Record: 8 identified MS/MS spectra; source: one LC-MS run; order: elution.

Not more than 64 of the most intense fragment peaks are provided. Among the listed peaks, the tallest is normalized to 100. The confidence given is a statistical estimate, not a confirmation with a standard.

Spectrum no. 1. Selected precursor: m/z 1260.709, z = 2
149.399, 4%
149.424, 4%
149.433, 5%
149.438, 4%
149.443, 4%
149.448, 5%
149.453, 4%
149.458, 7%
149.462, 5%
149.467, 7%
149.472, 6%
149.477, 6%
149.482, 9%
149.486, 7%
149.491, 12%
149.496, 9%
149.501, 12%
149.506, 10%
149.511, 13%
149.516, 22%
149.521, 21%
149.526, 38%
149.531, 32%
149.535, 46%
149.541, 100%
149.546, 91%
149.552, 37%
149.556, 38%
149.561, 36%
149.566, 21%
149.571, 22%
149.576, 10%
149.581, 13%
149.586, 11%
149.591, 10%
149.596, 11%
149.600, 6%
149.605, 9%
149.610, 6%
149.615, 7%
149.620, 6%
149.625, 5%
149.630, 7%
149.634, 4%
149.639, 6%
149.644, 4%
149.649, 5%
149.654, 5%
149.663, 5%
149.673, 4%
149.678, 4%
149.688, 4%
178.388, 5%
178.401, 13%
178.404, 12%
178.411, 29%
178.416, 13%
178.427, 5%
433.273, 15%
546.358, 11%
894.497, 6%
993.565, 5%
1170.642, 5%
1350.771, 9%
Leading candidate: (+304.21)-QIPAAQEQPFIVSNQNK(+304.21) [90%]
Theoretical neutral mass: 2519.3993 Da; Share of listed intensity explained: 6%; Source protein: Integrin alpha-2 (ITGA2, P17301); Position in protein: 805-821
Matched peaks:
149.399, 4% ?
149.424, 4% ?
149.433, 5% ?
149.438, 4% ?
149.443, 4% ?
149.448, 5% ?
149.453, 4% ?
149.458, 7% ?
149.462, 5% ?
149.467, 7% ?
149.472, 6% ?
149.477, 6% ?
149.482, 9% ?
149.486, 7% ?
149.491, 12% ?
149.496, 9% ?
149.501, 12% ?
149.506, 10% ?
149.511, 13% ?
149.516, 22% ?
149.521, 21% ?
149.526, 38% ?
149.531, 32% ?
149.535, 46% ?
149.541, 100% ?
149.546, 91% ?
149.552, 37% ?
149.556, 38% ?
149.561, 36% ?
149.566, 21% ?
149.571, 22% ?
149.576, 10% ?
149.581, 13% ?
149.586, 11% ?
149.591, 10% ?
149.596, 11% ?
149.600, 6% ?
149.605, 9% ?
149.610, 6% ?
149.615, 7% ?
149.620, 6% ?
149.625, 5% ?
149.630, 7% ?
149.634, 4% ?
149.639, 6% ?
149.644, 4% ?
149.649, 5% ?
149.654, 5% ?
149.663, 5% ?
149.673, 4% ?
149.678, 4% ?
149.688, 4% ?
178.388, 5% ?
178.401, 13% ?
178.404, 12% ?
178.411, 29% ?
178.416, 13% ?
178.427, 5% ?
433.273, 15% b1
546.358, 11% b2
894.497, 6% y5
993.565, 5% y6
1170.642, 5% b8
1350.771, 9% y9

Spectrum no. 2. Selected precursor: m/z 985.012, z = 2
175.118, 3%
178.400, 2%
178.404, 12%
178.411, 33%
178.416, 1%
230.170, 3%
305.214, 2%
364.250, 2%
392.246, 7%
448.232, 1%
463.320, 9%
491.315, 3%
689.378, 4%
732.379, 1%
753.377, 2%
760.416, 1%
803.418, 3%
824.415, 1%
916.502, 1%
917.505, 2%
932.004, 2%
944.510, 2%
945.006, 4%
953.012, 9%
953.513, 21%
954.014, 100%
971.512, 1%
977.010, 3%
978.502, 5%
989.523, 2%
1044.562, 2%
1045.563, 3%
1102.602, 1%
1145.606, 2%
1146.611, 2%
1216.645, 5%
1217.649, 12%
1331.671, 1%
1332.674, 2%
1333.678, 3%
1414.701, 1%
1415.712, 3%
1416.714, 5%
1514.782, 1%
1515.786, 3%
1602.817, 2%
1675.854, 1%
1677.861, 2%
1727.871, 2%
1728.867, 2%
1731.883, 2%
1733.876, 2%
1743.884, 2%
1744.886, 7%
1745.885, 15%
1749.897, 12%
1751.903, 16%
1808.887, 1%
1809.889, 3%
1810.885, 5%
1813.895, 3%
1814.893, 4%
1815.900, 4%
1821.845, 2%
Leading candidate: (+304.21)-SVM(+15.99)DATQIAGLNC(+57.02)LR [90%]
Theoretical neutral mass: 1968.0093 Da; Share of listed intensity explained: 19%; Source protein: Heat shock 70 kDa protein 4 (HSPA4, P34932); Position in protein: 155-169
Matched peaks:
175.118, 3% y1
178.400, 2% ?
178.404, 12% ?
178.411, 33% ?
178.416, 1% ?
230.170, 3% ?
305.214, 2% whole tag
364.250, 2% a1
392.246, 7% b1
448.232, 1% y3
463.320, 9% a2
491.315, 3% b2
689.378, 4% b4-CH4SO
732.379, 1% y6
753.377, 2% b4
760.416, 1% b5-CH4SO
803.418, 3% y7
824.415, 1% b5
916.502, 1% y8
917.505, 2% ?
932.004, 2% ?
944.510, 2% ?
945.006, 4% ?
953.012, 9% precursor-CH4SO++
953.513, 21% ?
954.014, 100% ?
971.512, 1% ?
977.010, 3% ?
978.502, 5% ?
989.523, 2% b7-CH4SO
1044.562, 2% y9
1045.563, 3% ?
1102.602, 1% b8-CH4SO
1145.606, 2% y10
1146.611, 2% y10 isotope
1216.645, 5% y11
1217.649, 12% ?
1331.671, 1% y12
1332.674, 2% y12 isotope
1333.678, 3% y12 2nd isotope
1414.701, 1% y13-CH4SO
1415.712, 3% ?
1416.714, 5% ?
1514.782, 1% ?
1515.786, 3% ?
1602.817, 2% ?
1675.854, 1% ?
1677.861, 2% ?
1727.871, 2% ?
1728.867, 2% ?
1731.883, 2% ?
1733.876, 2% ?
1743.884, 2% ?
1744.886, 7% ?
1745.885, 15% ?
1749.897, 12% ?
1751.903, 16% ?
1808.887, 1% ?
1809.889, 3% ?
1810.885, 5% ?
1813.895, 3% ?
1814.893, 4% ?
1815.900, 4% ?
1821.845, 2% ?

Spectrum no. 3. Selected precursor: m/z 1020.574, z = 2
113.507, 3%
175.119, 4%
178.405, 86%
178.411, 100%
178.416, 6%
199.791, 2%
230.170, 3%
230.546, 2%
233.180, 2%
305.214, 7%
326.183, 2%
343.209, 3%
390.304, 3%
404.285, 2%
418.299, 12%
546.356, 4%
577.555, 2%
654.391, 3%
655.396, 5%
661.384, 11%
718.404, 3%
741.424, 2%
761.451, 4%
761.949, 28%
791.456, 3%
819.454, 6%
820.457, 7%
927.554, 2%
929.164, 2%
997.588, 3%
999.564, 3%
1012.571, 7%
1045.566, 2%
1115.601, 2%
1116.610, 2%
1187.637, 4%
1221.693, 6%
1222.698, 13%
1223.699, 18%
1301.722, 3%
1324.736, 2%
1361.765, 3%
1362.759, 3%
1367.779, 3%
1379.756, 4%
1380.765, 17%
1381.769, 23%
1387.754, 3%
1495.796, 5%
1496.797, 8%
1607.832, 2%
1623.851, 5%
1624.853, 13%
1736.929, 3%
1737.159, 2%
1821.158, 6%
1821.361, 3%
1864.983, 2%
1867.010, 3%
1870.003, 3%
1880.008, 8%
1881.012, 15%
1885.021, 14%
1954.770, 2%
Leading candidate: (+304.21)-LQDGTPQAALSPLTPAR [90%]
Theoretical neutral mass: 2039.1336 Da; Share of listed intensity explained: 15%; Source protein: Smoothelin (SMTN, P53814); Position in protein: 347-363
Matched peaks:
113.507, 3% ?
175.119, 4% y1
178.405, 86% ?
178.411, 100% ?
178.416, 6% ?
199.791, 2% ?
230.170, 3% ?
230.546, 2% ?
233.180, 2% ?
305.214, 7% whole tag
326.183, 2% y3-NH3
343.209, 3% y3
390.304, 3% a1
404.285, 2% ?
418.299, 12% b1
546.356, 4% b2
577.555, 2% ?
654.391, 3% y6
655.396, 5% ?
661.384, 11% b3
718.404, 3% b4
741.424, 2% y7
761.451, 4% ?
761.949, 28% ?
791.456, 3% a5
819.454, 6% b5
820.457, 7% ?
927.554, 2% ?
929.164, 2% ?
997.588, 3% ?
999.564, 3% ?
1012.571, 7% ?
1045.566, 2% ?
1115.601, 2% b8
1116.610, 2% b8 isotope
1187.637, 4% ?
1221.693, 6% y12
1222.698, 13% ?
1223.699, 18% ?
1301.722, 3% ?
1324.736, 2% ?
1361.765, 3% ?
1362.759, 3% ?
1367.779, 3% ?
1379.756, 4% y14
1380.765, 17% ?
1381.769, 23% ?
1387.754, 3% ?
1495.796, 5% ?
1496.797, 8% ?
1607.832, 2% ?
1623.851, 5% ?
1624.853, 13% ?
1736.929, 3% ?
1737.159, 2% ?
1821.158, 6% ?
1821.361, 3% ?
1864.983, 2% ?
1867.010, 3% ?
1870.003, 3% ?
1880.008, 8% ?
1881.012, 15% ?
1885.021, 14% ?
1954.770, 2% ?

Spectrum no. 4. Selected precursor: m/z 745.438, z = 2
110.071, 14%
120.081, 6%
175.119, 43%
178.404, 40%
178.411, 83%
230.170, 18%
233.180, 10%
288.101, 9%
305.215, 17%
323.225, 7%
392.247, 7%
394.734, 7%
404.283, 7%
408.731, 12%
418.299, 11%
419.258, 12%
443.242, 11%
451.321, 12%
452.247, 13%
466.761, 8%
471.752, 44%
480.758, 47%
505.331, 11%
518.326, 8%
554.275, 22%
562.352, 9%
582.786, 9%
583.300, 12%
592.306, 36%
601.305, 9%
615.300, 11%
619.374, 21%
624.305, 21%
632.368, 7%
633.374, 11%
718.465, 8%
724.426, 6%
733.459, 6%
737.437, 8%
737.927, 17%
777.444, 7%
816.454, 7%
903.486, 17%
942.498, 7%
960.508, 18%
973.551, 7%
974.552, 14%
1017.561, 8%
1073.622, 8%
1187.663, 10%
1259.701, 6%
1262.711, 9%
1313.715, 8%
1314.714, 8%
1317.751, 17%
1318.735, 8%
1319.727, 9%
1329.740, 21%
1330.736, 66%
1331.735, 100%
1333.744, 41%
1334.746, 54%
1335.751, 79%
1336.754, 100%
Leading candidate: (+304.21)-NVTLQNIIDR [90%]
Theoretical neutral mass: 1488.8585 Da; Share of listed intensity explained: 9%
Matched peaks:
110.071, 14% ?
120.081, 6% ?
175.119, 43% y1
178.404, 40% ?
178.411, 83% ?
230.170, 18% ?
233.180, 10% ?
288.101, 9% ?
305.215, 17% whole tag
323.225, 7% ?
392.247, 7% ?
394.734, 7% ?
404.283, 7% ?
408.731, 12% ?
418.299, 11% ?
419.258, 12% b1
443.242, 11% ?
451.321, 12% ?
452.247, 13% ?
466.761, 8% ?
471.752, 44% ?
480.758, 47% ?
505.331, 11% ?
518.326, 8% b2
554.275, 22% ?
562.352, 9% ?
582.786, 9% ?
583.300, 12% ?
592.306, 36% ?
601.305, 9% ?
615.300, 11% ?
619.374, 21% b3
624.305, 21% ?
632.368, 7% ?
633.374, 11% ?
718.465, 8% ?
724.426, 6% ?
733.459, 6% ?
737.437, 8% ?
737.927, 17% ?
777.444, 7% ?
816.454, 7% ?
903.486, 17% ?
942.498, 7% ?
960.508, 18% ?
973.551, 7% ?
974.552, 14% b6
1017.561, 8% ?
1073.622, 8% ?
1187.663, 10% ?
1259.701, 6% ?
1262.711, 9% ?
1313.715, 8% ?
1314.714, 8% ?
1317.751, 17% ?
1318.735, 8% ?
1319.727, 9% ?
1329.740, 21% ?
1330.736, 66% ?
1331.735, 100% ?
1333.744, 41% ?
1334.746, 54% ?
1335.751, 79% ?
1336.754, 100% ?

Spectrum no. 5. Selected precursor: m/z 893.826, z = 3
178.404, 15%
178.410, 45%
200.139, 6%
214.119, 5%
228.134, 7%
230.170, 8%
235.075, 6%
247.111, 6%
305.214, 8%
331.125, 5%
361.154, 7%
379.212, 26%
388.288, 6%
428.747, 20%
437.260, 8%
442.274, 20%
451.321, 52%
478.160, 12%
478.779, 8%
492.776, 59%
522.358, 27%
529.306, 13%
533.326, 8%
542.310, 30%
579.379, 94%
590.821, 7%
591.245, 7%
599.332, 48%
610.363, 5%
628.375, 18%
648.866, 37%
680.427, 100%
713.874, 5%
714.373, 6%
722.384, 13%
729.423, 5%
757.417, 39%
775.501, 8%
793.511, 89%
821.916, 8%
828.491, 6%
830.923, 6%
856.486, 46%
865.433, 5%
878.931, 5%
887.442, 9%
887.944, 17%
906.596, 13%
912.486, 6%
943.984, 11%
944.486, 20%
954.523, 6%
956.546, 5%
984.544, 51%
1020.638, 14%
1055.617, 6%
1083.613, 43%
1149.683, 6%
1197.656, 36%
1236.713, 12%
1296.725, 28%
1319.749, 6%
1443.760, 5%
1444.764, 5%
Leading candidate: (+304.21)-HSVEVQVNVM(+15.99)SENILTGAK(+304.21) [99%]
Theoretical neutral mass: 2678.4558 Da; Share of listed intensity explained: 89%; Source protein: Cytosolic acyl coenzyme A thioester hydrolase (ACOT7, O00154); Position in protein: 134-152
Matched peaks:
178.404, 15% ?
178.410, 45% ?
200.139, 6% internal VQ-CO
214.119, 5% internal VN
228.134, 7% internal VQ
230.170, 8% ?
235.075, 6% internal M(+15.99)S
247.111, 6% internal VM(+15.99)
305.214, 8% whole tag
331.125, 5% internal SEN
361.154, 7% internal NVM(+15.99)
379.212, 26% b4++
388.288, 6% ?
428.747, 20% b5++
437.260, 8% ?
442.274, 20% b1
451.321, 52% y1
478.160, 12% internal M(+15.99)SEN
478.779, 8% ?
492.776, 59% b6++
522.358, 27% y2
529.306, 13% b2
533.326, 8% ?
542.310, 30% b7++
579.379, 94% y3
590.821, 7% b8-NH3++
591.245, 7% ?
599.332, 48% b8++
610.363, 5% b3-H2O
628.375, 18% b3
648.866, 37% b9++
680.427, 100% y4
713.874, 5% b10-NH3++
714.373, 6% b10-NH3++ isotope
722.384, 13% b10++
729.423, 5% a4
757.417, 39% b4
775.501, 8% y5-H2O
793.511, 89% y5
821.916, 8% ?
828.491, 6% a5
830.923, 6% ?
856.486, 46% b5
865.433, 5% ?
878.931, 5% b13-NH3++
887.442, 9% b13++
887.944, 17% b13++ isotope
906.596, 13% y6
912.486, 6% ?
943.984, 11% b14++
944.486, 20% b14++ isotope
954.523, 6% ?
956.546, 5% a6
984.544, 51% b6
1020.638, 14% y7
1055.617, 6% a7
1083.613, 43% b7
1149.683, 6% y8
1197.656, 36% b8
1236.713, 12% y9
1296.725, 28% b9
1319.749, 6% y10-CH4SO
1443.760, 5% b10
1444.764, 5% b10 isotope

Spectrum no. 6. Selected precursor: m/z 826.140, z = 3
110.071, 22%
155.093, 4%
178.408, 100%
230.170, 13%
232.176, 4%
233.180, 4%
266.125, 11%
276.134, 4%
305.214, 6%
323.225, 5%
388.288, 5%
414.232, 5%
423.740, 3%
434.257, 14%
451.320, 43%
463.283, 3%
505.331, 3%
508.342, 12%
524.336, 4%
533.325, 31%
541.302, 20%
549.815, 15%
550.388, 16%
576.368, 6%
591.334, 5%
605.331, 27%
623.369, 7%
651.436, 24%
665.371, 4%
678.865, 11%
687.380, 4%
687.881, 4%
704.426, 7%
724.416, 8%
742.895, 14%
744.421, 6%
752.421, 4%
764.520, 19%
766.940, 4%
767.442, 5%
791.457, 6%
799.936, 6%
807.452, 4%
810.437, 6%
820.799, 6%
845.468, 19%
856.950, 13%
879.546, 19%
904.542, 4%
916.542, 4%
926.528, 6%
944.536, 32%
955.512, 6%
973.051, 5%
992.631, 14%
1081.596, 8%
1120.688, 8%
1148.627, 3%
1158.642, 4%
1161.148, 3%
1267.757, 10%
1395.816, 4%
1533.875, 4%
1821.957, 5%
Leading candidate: (+304.21)-EVPNTVHQFQLDITVK(+304.21) [99%]
Theoretical neutral mass: 2475.3983 Da; Share of listed intensity explained: 59%; Source protein: NADH dehydrogenase [ubiquinone] 1 alpha subcomplex subunit 6 (NDUFA6, P56556); Position in protein: 42-57
Matched peaks:
110.071, 22% immonium H
155.093, 4% ?
178.408, 100% ?
230.170, 13% ?
232.176, 4% ?
233.180, 4% ?
266.125, 11% internal HQ
276.134, 4% internal QF
305.214, 6% whole tag
323.225, 5% ?
388.288, 5% ?
414.232, 5% ?
423.740, 3% ?
434.257, 14% b1
451.320, 43% y1
463.283, 3% ?
505.331, 3% a2
508.342, 12% ?
524.336, 4% ?
533.325, 31% b2
541.302, 20% b7++
549.815, 15% ?
550.388, 16% y2
576.368, 6% ?
591.334, 5% ?
605.331, 27% b8++
623.369, 7% ?
651.436, 24% y3
665.371, 4% ?
678.865, 11% b9++
687.380, 4% ?
687.881, 4% ?
704.426, 7% ?
724.416, 8% ?
742.895, 14% b10++
744.421, 6% b4
752.421, 4% ?
764.520, 19% y4
766.940, 4% y10++
767.442, 5% y10++ isotope
791.457, 6% ?
799.936, 6% ?
807.452, 4% ?
810.437, 6% ?
820.799, 6% ?
845.468, 19% b5
856.950, 13% b12++
879.546, 19% y5
904.542, 4% ?
916.542, 4% a6
926.528, 6% b6-H2O
944.536, 32% b6
955.512, 6% ?
973.051, 5% ?
992.631, 14% y6
1081.596, 8% b7
1120.688, 8% y7
1148.627, 3% ?
1158.642, 4% ?
1161.148, 3% ?
1267.757, 10% y8
1395.816, 4% y9
1533.875, 4% ?
1821.957, 5% ?

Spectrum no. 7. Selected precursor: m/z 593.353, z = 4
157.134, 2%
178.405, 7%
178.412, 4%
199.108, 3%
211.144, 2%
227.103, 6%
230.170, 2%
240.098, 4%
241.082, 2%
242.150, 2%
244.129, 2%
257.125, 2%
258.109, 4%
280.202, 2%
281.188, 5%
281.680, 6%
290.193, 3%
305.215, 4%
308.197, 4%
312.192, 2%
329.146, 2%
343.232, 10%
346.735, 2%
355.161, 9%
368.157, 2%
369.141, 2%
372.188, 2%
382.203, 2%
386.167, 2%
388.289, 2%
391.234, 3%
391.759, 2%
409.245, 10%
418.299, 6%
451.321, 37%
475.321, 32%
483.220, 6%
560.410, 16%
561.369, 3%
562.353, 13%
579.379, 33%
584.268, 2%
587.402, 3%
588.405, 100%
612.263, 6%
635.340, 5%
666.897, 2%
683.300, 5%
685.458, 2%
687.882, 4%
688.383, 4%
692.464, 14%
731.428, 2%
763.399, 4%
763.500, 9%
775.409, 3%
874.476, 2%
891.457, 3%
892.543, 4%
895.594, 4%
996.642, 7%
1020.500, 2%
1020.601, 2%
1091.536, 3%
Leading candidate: (+304.21)-LGLPPLTPEQQEALQK(+304.21) [99%]
Theoretical neutral mass: 2369.3815 Da; Share of listed intensity explained: 83%; Source protein: Poly(U)-binding-splicing factor PUF60 (PUF60, Q9UHX1); Position in protein: 54-69
Matched peaks:
157.134, 2% ?
178.405, 7% ?
178.412, 4% ?
199.108, 3% internal TP
211.144, 2% internal LP
227.103, 6% internal PE
230.170, 2% ?
240.098, 4% internal EQ-H2O
241.082, 2% ?
242.150, 2% internal LQ
244.129, 2% ?
257.125, 2% internal QQ
258.109, 4% internal EQ
280.202, 2% ?
281.188, 5% ?
281.680, 6% y2-NH3++
290.193, 3% y2++
305.215, 4% whole tag
308.197, 4% internal LPP
312.192, 2% internal PLT
329.146, 2% internal QEA
343.232, 10% ?
346.735, 2% y3++
355.161, 9% internal PEQ
368.157, 2% internal EQQ-H2O
369.141, 2% ?
372.188, 2% ?
382.203, 2% ?
386.167, 2% internal EQQ
388.289, 2% ?
391.234, 3% ?
391.759, 2% ?
409.245, 10% internal PPLT
418.299, 6% b1
451.321, 37% y1
475.321, 32% b2
483.220, 6% internal PEQQ
560.410, 16% a3
561.369, 3% y2-H2O
562.353, 13% y2-NH3
579.379, 33% y2
584.268, 2% ?
587.402, 3% ?
588.405, 100% b3
612.263, 6% internal PEQQE
635.340, 5% internal PPLTPE
666.897, 2% ?
683.300, 5% internal PEQQEA
685.458, 2% b4
687.882, 4% y9++
688.383, 4% y9++ isotope
692.464, 14% y3
731.428, 2% ?
763.399, 4% ?
763.500, 9% y4
775.409, 3% ?
874.476, 2% ?
891.457, 3% ?
892.543, 4% y5
895.594, 4% b6
996.642, 7% b7
1020.500, 2% ?
1020.601, 2% y6
1091.536, 3% ?

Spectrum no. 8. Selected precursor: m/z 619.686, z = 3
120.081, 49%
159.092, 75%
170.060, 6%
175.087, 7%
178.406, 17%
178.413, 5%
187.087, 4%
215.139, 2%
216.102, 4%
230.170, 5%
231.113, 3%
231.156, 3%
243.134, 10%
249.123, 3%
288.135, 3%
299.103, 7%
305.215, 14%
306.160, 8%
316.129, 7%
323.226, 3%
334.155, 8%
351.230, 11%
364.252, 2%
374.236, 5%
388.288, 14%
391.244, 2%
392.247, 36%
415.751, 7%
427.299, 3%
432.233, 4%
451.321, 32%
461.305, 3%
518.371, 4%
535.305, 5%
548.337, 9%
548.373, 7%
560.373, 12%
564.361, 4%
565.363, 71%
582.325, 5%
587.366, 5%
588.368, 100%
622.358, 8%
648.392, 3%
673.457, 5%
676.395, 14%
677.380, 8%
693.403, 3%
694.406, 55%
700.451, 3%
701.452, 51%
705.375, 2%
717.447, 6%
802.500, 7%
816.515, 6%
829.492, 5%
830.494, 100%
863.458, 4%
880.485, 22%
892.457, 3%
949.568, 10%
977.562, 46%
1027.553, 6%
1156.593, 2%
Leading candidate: (+304.21)-SPVIEFWENK(+304.21) [99%]
Theoretical neutral mass: 1856.0329 Da; Share of listed intensity explained: 82%; Source protein: Sodium- and chloride-dependent creatine transporter 1 (SLC6A8, P48029); Position in protein: 208-217
Matched peaks:
120.081, 49% immonium F
159.092, 75% immonium W
170.060, 6% ?
175.087, 7% ?
178.406, 17% ?
178.413, 5% ?
187.087, 4% ?
215.139, 2% internal IE-CO
216.102, 4% ?
230.170, 5% ?
231.113, 3% ?
231.156, 3% ?
243.134, 10% internal IE
249.123, 3% ?
288.135, 3% internal WE-CO
299.103, 7% ?
305.215, 14% whole tag
306.160, 8% internal FW-CO
316.129, 7% internal WE
323.226, 3% ?
334.155, 8% internal FW
351.230, 11% ?
364.252, 2% a1
374.236, 5% ?
388.288, 14% ?
391.244, 2% ?
392.247, 36% b1
415.751, 7% ?
427.299, 3% ?
432.233, 4% y4-NH3++
451.321, 32% y1
461.305, 3% a2
518.371, 4% ?
535.305, 5% ?
548.337, 9% y2-NH3
548.373, 7% ?
560.373, 12% a3
564.361, 4% ?
565.363, 71% y2
582.325, 5% ?
587.366, 5% ?
588.368, 100% b3
622.358, 8% ?
648.392, 3% ?
673.457, 5% a4
676.395, 14% y3-H2O
677.380, 8% y3-NH3
693.403, 3% ?
694.406, 55% y3
700.451, 3% ?
701.452, 51% b4
705.375, 2% ?
717.447, 6% ?
802.500, 7% a5
816.515, 6% ?
829.492, 5% ?
830.494, 100% b5
863.458, 4% y4-NH3
880.485, 22% y4
892.457, 3% ?
949.568, 10% a6
977.562, 46% b6
1027.553, 6% y5
1156.593, 2% y6

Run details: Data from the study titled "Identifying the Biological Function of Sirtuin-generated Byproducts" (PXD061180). The sample analysed here came from Homo sapiens. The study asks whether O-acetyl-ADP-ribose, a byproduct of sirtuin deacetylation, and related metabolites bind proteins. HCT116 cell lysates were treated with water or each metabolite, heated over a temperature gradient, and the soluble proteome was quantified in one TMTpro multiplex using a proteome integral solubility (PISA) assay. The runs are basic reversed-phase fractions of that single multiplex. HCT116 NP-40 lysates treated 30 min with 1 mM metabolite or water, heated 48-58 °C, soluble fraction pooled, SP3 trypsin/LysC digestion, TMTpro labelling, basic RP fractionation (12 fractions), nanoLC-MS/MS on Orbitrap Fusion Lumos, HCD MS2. Experimental condition: strain: HCT116; material: cell lysate; extract: soluble fraction after 48-58 °C heat gradient; multiplexed treatments: water control, O-acetyl-ADP-ribose, ADP-ribose, nicotinamide, NAD, AMP (1 mM each). Digest: trypsin. The instrument was Orbitrap Fusion Lumos, and the fragmentation method was HCD.